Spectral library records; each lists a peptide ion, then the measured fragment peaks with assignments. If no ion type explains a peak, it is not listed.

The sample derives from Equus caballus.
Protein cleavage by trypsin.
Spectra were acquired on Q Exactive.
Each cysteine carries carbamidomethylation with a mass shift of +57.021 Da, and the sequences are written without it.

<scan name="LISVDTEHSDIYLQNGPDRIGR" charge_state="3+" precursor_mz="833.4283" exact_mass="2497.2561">
<masses>199.18 1136.55 227.18 110.07 870.94 802.41 1043.50 985.99 701.38 159.11 296.20 501.33 314.21 175.12 187.11 935.46 758.90 251.17 1128.04 136.08 302.13 758.04 345.22 201.12 1093.04 1034.99 867.45 217.08 232.14 977.48 1401.76 225.10 862.43 644.84 1127.54 995.51 112.09 340.13 753.40 926.96 1271.65 484.30 861.94 316.15 1384.74 267.11 1034.49 1108.59 368.16 249.10 403.18</masses>
<heights>1000 392 383 379 346 327 314 292 282 277 216 167 154 142 140 132 120 119 115 106 103 94 92 89 87 86 72 68 64 62 60 58 57 57 56 54 52 52 51 50 46 43 42 42 40 38 38 37 34 33 33</heights>
<assignment>"a2" "y20++" "b2" "imm. H" "y15++" "y14++" "y18++" "y17++" "y12++" "SV-CO internal" "b3-H2O" "y4" "b3" "y1" "SV internal" "y16++" "y13++" "y4++" "y20-NH3++" "imm. Y" "SVD internal" "y20+++" "y3" "IS internal" "y19++" "y18-NH3++" "y8-NH3" "DT internal" "y2" "y17-NH3++" "y12" "HS internal" "y15-NH3++" "y11++" "y20-H2O++" "y9-NH3" "imm. R-NH3" "HSD internal" "y7-NH3" "y16-NH3++" "y11-NH3" "y4-NH3" "y15-H2O++" "VDT internal" "y12-NH3" "EH internal" "y18-H2O++" "y10-NH3" "TEH internal" "EH-H2O internal" "SVDT internal"</assignment>
</scan>
Conf.: 0.99

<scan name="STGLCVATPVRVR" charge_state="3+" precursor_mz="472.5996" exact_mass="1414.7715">
<masses>529.30 614.35 133.04 161.09 228.10 175.12 171.08 399.75 449.29 331.14 189.09 781.47 609.38 626.41 798.50 313.71 585.84 246.11 710.43 364.23 880.54 112.09 274.19 727.46 664.88</masses>
<heights>1000 880 611 568 521 490 422 394 390 317 258 247 216 215 191 173 150 136 111 105 103 97 95 90 74</heights>
<assignment>"y9++" "y11++" "imm. C(cam)" "a2" "b3-H2O" "y1" "b2-H2O" "y7++" "y8++" "GLC internal" "b2" "y7-NH3" "y5-NH3" "y5" "y7" "y5++" "y10++" "b3" "y6-NH3" "y6++" "y8-NH3" "imm. R-NH3" "y2" "y6" "y12++"</assignment>
</scan>
Conf.: 0.99